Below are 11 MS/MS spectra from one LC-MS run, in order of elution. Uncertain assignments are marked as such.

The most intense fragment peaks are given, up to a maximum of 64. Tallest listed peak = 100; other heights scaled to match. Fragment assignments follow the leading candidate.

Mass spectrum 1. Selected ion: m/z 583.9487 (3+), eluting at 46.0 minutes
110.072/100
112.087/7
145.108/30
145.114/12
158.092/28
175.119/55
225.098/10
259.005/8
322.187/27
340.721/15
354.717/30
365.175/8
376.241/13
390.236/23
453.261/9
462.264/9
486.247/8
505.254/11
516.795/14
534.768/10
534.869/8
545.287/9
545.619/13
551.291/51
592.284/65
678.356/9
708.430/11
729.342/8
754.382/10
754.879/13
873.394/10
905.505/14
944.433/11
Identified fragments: y1 175.119, y2 322.187, b3 708.430, b3^2 354.717, b4^2 390.236, b6^2 462.264, y1-17 158.092, y4-98 505.254, y5-98 592.284, y6-98 729.342, y6-98^2 365.175, y8-98 873.394, y9-98 944.433, b6-18 905.505, b6-18^2 453.261, precursor-98^3 551.291, internal-SH 225.098, immonium H 110.072, immonium R-17 112.087, intact tag 145.108
Top candidate: (+144.10)-YK(+144.10)QAGSHSNS(+79.97)FR
Chance of being right: 0.90
Runners-up: (+144.10)-YK(+144.10)QAGSHS(+79.97)NSFR - 0.10
The doubt is over which residue is modified.
Modifications: an iTRAQ 4-plex tag on the N-terminus, an iTRAQ 4-plex tag on K2 and phosphorylation on S10
Bond coverage: 5 of 11

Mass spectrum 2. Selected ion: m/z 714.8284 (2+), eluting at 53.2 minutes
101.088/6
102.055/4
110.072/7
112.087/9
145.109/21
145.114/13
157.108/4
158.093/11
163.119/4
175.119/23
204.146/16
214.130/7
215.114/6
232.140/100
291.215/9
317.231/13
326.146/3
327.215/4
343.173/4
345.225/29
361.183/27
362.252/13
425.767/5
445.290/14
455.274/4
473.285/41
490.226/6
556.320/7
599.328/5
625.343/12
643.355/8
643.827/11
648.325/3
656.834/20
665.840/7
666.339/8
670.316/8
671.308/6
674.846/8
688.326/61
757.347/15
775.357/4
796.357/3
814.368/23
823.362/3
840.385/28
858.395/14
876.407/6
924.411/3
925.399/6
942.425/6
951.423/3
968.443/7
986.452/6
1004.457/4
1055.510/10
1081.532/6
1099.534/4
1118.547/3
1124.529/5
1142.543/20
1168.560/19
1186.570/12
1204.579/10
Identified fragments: y1 175.119, y3 361.183, y4 490.226, y6 688.326, b1 232.140, b2 345.225, b3 473.285, y1-18 157.108, y1-17 158.093, y2-18 214.130, y2-17 215.114, y3-18 343.173, y6-18 670.316, y7-98 757.347, y8-98 858.395, y9-98 986.452, b2-18 327.215, b3-18 455.274, b4-18 556.320, b5-98 643.355, b9-98 1099.534, a1 204.146, a2 317.231, a3 445.290, precursor-98^2 665.840, immonium E 102.055, immonium R-17 112.087, intact tag 145.109, precursor-98^2 M+1 666.339
Top candidate: (+144.10)-SIQTS(+79.97)PTEEGR
Chance of being right: 0.90
Runners-up: (+144.10)-SIQT(+79.97)SPTEEGR - 0.10
The doubt is over which residue is modified.
Modifications: an iTRAQ 4-plex tag on the N-terminus and phosphorylation on S5
Bond coverage: 7 of 10

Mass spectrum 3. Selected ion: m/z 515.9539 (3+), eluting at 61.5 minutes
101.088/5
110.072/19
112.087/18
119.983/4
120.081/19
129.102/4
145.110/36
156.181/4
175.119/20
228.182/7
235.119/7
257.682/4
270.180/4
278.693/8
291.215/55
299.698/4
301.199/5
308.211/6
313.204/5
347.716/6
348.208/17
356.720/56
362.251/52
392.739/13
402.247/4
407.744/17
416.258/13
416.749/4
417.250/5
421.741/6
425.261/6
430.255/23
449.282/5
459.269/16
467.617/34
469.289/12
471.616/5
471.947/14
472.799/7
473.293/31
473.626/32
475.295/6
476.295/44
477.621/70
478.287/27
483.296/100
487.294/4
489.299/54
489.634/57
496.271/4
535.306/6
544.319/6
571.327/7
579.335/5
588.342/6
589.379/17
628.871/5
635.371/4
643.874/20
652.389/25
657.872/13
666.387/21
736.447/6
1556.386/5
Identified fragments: y1 291.215, y2 362.251, y3 476.295, y4 589.379, y5 736.447, b3^2 278.693, y3-17 459.269, b3-17^2 270.180, b4-98^2 313.204, b5-98^2 356.720, b6-98^2 430.255, b9-98^2 579.335, precursor-98^3 483.296, immonium R-17 112.087, immonium F 120.081, intact tag 145.110
Top candidate: (+144.10)-VRRS(+79.97)SFLNAK(+144.10)
Chance of being right: 0.75
Runners-up: (+144.10)-VRRSS(+79.97)FLNAK(+144.10) - 0.25
The doubt is over which residue is modified.

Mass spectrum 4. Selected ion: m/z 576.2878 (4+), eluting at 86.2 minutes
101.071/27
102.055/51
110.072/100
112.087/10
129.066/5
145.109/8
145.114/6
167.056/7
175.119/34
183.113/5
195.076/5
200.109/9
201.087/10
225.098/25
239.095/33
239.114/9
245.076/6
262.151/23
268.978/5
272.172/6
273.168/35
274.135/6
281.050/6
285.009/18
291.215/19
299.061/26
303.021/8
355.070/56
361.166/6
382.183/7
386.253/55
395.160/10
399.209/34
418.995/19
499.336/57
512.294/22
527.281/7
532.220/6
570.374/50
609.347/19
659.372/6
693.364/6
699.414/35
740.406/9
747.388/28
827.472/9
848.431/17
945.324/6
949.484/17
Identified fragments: y1 175.119, y2 262.151, y3 399.209, y3^2 200.109, y4 512.294, y5 609.347, b1 273.168, b2 386.253, b3 499.336, b4 570.374, b5 699.414, b6 827.472, y3-17 382.183, internal-AE 201.087, internal-SH 225.098, internal-HT 239.114, immonium Q 101.071, immonium E 102.055, immonium H 110.072, immonium R-17 112.087, intact tag 145.109
Top candidate: (+144.10)-QLLAEQVSSHTTSS(+79.97)PLHSR
Chance of being right: 0.45
Runners-up: (+144.10)-QLLAEQVSS(+79.97)HTTSSPLHSR - 0.15; (+144.10)-QLLAEQVS(+79.97)SHTTSSPLHSR - 0.10; (+144.10)-QLLAEQVSSHTTS(+79.97)SPLHSR - 0.10
The doubt is over which residue is modified.

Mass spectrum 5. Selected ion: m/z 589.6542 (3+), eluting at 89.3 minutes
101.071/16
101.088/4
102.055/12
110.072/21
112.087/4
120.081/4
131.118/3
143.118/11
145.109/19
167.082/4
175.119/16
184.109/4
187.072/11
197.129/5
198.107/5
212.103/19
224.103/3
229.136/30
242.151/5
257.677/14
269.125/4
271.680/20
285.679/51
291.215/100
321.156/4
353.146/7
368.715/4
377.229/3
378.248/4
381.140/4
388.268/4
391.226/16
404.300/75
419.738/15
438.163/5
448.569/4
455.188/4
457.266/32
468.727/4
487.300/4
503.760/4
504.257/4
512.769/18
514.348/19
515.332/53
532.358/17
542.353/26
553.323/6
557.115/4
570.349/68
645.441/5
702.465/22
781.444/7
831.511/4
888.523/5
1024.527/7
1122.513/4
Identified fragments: y1 291.215, y2 404.300, y3 532.358, y4 645.441, y5 702.465, y6 831.511, y7 888.523, b7^2 468.727, b9 1122.513, y3-18 514.348, y3-17 515.332, b3-98 457.266, b3-98^2 229.136, b4-98 570.349, b4-98^2 285.679, b6-98 781.444, b6-98^2 391.226, b7-98^2 419.738, b9-98 1024.527, b9-98^2 512.769, internal-PN-28 184.109, internal-GE 187.072, internal-PN 212.103, internal-LQ 242.151, internal-PNG 269.125, internal-PNGEG 455.188, immonium Q 101.071, immonium E 102.055, immonium R-17 112.087, intact tag 145.109
Top candidate: (+144.10)-RSS(+79.97)LPNGEGLQLK(+144.10)
Chance of being right: 0.80
Runners-up: (+144.10)-RS(+79.97)SLPNGEGLQLK(+144.10) - 0.15
The doubt is over which residue is modified.

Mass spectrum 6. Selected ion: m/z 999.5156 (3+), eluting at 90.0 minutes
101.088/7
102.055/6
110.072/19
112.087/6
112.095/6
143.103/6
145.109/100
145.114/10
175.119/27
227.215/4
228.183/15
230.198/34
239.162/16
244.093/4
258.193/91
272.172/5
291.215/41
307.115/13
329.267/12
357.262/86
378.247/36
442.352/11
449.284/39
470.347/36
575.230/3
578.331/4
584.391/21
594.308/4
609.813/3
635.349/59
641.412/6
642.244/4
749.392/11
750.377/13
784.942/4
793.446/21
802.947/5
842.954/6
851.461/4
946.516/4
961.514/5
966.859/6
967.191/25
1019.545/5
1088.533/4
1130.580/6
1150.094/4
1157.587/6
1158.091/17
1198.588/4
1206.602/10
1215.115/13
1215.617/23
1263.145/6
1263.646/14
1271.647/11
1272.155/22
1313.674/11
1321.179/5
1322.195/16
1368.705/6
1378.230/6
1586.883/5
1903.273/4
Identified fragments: y1 291.215, y2 378.247, y3 449.284, y4 578.331, y5 635.349, y6 749.392, b1 258.193, b2 357.262, b3 470.347, b4 584.391, b5 641.412, b12 1313.674, y10-98 1157.587, y12-98^2 793.446, y20-98^2 1158.091, y21-98^2 1215.115, a1 230.198, a2 329.267, a3 442.352, precursor-98^3 966.859, immonium E 102.055, immonium R-17 112.087, intact tag 145.109, y21-98^2 M+1 1215.617
Top candidate: (+144.10)-LVINGGNGTVEDRK(+144.10)PS(+79.97)ELNGEASK(+144.10)
Chance of being right: 0.98
Runners-up: n/a
Modifications: an iTRAQ 4-plex tag on the N-terminus, an iTRAQ 4-plex tag on K14, phosphorylation on S16 and an iTRAQ 4-plex tag on K24
Bond coverage: 12 of 23
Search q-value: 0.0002

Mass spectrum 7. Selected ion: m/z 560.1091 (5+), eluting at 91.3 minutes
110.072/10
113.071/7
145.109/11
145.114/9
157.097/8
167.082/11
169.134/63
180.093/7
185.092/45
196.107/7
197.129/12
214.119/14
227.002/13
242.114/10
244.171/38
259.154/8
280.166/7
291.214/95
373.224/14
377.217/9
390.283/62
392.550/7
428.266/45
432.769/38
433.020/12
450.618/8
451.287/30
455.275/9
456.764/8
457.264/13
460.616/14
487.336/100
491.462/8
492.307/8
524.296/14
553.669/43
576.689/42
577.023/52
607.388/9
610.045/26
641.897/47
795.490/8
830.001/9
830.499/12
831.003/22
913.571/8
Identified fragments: y1 291.214, y2 390.283, y3 487.336, y3^2 244.171, b5^2 373.224, b8^2 607.388, b9-98^2 641.897, b12-98^2 795.490, internal-PSG 242.114, intact tag 145.109
Top candidate: (+144.10)-K(+144.10)SPSGPVK(+144.10)S(+79.97)PPLS(+79.97)PVGTTPVK(+144.10)
Chance of being right: 0.45
Runners-up: (+144.10)-K(+144.10)SPSGPVK(+144.10)S(+79.97)PPLSPVGTT(+79.97)PVK(+144.10) - 0.30; (+144.10)-K(+144.10)SPSGPVK(+144.10)S(+79.97)PPLSPVGT(+79.97)TPVK(+144.10) - 0.15
The doubt is over which residue is modified.

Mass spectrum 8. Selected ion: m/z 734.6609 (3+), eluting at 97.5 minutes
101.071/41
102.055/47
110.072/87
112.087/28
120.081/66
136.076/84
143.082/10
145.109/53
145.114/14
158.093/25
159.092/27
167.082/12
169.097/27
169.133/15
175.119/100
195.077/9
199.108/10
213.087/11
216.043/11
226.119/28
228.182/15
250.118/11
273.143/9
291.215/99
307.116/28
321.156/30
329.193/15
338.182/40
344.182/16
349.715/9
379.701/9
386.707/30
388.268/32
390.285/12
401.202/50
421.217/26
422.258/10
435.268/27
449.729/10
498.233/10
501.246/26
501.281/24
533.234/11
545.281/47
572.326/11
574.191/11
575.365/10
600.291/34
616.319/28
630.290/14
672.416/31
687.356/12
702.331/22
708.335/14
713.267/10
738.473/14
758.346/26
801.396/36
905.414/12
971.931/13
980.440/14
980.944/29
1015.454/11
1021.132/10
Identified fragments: y1 175.119, y2 338.182, y3 501.246, y4 630.290, y5 758.346, y6 905.414, b3 501.281, b4^2 329.193, b5^2 386.707, y1-17 158.093, y2-17 321.156, y7-18 1015.454, b6-98^2 421.217, b9-98^2 600.291, internal-EQFQ 533.234, immonium Q 101.071, immonium E 102.055, immonium R-17 112.087, immonium F 120.081, immonium Y 136.076, intact tag 145.109
Top candidate: (+144.10)-NELRDS(+79.97)TEQFQEYYR
Chance of being right: 0.95
Runners-up: n/a
Modifications: an iTRAQ 4-plex tag on the N-terminus and phosphorylation on S6
Bond coverage: 9 of 14
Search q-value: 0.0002

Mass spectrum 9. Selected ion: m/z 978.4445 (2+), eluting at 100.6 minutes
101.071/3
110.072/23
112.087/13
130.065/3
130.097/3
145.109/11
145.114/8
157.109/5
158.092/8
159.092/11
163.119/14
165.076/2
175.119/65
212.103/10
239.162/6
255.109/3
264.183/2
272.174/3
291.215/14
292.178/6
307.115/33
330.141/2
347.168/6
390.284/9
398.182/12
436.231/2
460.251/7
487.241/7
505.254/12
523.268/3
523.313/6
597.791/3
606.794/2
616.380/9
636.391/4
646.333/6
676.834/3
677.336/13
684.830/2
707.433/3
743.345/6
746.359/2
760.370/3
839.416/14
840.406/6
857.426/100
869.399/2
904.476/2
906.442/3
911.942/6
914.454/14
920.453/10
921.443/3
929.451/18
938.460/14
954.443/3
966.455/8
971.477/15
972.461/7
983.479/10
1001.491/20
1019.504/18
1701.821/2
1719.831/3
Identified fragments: y1 175.119, y3 347.168, y4 460.251, y5 646.333, y6 760.370, y7 857.426, y8 972.461, y11^2 677.336, b1 292.178, b3 436.231, y1-18 157.109, y1-17 158.092, y3-17 330.141, y6-17 743.345, y7-18 839.416, y7-17 840.406, y8-18 954.443, b4-98 505.254, b8-98 1001.491, b10-98^2 606.794, a1 264.183, internal-PN 212.103, internal-PNW 398.182, immonium Q 101.071, immonium R-17 112.087, immonium W 159.092, intact tag 145.109
Top candidate: (+144.10)-FGSS(+79.97)PQRDPNWIGDR
Chance of being right: 0.99
Runners-up: n/a
Modifications: an iTRAQ 4-plex tag on the N-terminus and phosphorylation on S4
Bond coverage: 10 of 14
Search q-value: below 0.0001

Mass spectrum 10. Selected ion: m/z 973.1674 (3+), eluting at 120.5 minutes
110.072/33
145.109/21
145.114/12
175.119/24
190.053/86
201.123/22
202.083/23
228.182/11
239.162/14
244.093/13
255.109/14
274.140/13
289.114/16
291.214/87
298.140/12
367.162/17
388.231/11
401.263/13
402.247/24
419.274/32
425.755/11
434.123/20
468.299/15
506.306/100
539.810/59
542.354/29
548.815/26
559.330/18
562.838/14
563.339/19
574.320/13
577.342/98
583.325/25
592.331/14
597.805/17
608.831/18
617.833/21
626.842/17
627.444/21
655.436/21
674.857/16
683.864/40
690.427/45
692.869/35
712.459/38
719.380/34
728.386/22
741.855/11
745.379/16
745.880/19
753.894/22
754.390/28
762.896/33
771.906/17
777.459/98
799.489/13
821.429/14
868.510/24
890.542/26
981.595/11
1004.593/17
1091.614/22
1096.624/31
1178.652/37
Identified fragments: y1 291.214, y2 419.274, y3 506.306, y4 577.342, y5 690.427, y6 777.459, y7 890.542, y8 1004.593, y9 1091.614, y10 1178.652, b3 542.354, b4 655.436, b5 712.459, b6 799.489, b9^2 597.805, b12^2 741.855, y2-18 401.263, y2-17 402.247, y4-18 559.330, b7-98 868.510, b8-98 981.595, b9-98 1096.624, b9-98^2 548.815, b10-98^2 592.331, b12-98^2 692.869, b13-98^2 728.386, b14-98^2 771.906, b15-98^2 821.429, a4 627.444, internal-LS 201.123, internal-SN 202.083, internal-SVS 274.140, internal-SSN 289.114, intact tag 145.109
Top candidate: (+144.10)-RLQLGSS(+79.97)LDSSNASVSSNLSLASQK(+144.10)
Chance of being right: 0.95
Runners-up: n/a
Modifications: an iTRAQ 4-plex tag on the N-terminus, phosphorylation on S7 and an iTRAQ 4-plex tag on K25
Bond coverage: 16 of 24
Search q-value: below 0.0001

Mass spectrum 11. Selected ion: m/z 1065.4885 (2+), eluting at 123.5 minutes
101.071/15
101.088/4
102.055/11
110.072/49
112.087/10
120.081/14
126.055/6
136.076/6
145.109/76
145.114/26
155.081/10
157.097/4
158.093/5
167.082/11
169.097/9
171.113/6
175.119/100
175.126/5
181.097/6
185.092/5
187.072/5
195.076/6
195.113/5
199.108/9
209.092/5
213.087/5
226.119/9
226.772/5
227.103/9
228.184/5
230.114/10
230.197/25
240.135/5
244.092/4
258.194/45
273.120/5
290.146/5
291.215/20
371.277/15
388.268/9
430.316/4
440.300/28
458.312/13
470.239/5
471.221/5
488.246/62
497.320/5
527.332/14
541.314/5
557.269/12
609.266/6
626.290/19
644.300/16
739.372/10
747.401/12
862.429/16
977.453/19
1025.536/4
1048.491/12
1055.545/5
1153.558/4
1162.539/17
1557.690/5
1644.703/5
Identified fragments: y1 175.119, y2 290.146, y4 488.246, b1 258.194, b2 371.277, b3 458.312, b6 747.401, b7 862.429, b8 977.453, b9 1048.491, b10 1162.539, y1-17 158.093, y2-17 273.120, y4-18 470.239, y4-17 471.221, y5-98 557.269, y6-98 644.300, y10-98 1055.545, b3-18 440.300, b4-18 527.332, a1 230.197, a3 430.316, internal-PT-28 171.113, internal-PT-18 181.097, internal-DA 187.072, internal-PT 199.108, immonium R-17 112.087, intact tag 145.109
Top candidate: (+144.10)-LLSSSDDDANILSS(+79.97)PTDR
Chance of being right: 0.98
Runners-up: n/a
Modifications: an iTRAQ 4-plex tag on the N-terminus and phosphorylation on S14
Bond coverage: 11 of 17

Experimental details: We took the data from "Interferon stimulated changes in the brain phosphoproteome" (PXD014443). Sample from Mus musculus. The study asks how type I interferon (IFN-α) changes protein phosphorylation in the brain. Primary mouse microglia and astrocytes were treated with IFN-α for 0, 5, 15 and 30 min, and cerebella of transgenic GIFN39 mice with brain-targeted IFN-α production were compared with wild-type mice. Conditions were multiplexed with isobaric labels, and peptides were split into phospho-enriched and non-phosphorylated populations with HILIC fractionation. Conditions of this sample: material: primary astrocytes; extract: singly phosphorylated peptides; fraction: 2. The peptides come from proteins digested with trypsin. Data were collected on Q Exactive.